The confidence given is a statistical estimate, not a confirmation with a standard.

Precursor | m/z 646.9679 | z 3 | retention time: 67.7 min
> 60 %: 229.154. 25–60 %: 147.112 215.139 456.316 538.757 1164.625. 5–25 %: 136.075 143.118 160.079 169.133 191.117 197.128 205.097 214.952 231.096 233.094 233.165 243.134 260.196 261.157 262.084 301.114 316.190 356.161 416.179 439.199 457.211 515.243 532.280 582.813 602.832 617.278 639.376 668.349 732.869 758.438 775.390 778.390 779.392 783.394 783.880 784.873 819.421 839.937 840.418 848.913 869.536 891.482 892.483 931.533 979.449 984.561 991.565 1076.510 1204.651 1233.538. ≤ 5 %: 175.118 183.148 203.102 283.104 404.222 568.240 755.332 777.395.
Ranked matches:
1. DTKPHEYASFGFENSPI | highly likely, 90%
Molecular formula: C88H123N21O29
Intensity explained: 19%
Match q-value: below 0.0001
Organism: Nasonia vitripennis
Observed mass: 1937.882 Da
Order not shown by the fragments: D1-S9, F10-G11, F12-E13, P16-I17
Explained peaks: 136.075: Y immonium | 229.154: y2 | 316.190: y3 | 515.243: b9^2 | 617.278: b11^2 | 755.332: b13^2 | 979.449: y9-18 | 1233.538: b11

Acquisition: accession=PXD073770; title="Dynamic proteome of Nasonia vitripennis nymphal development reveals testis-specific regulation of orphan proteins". Species sampled: Nasonia vitripennis. The protease used was trypsin. Instrument of acquisition: Q Exactive HF.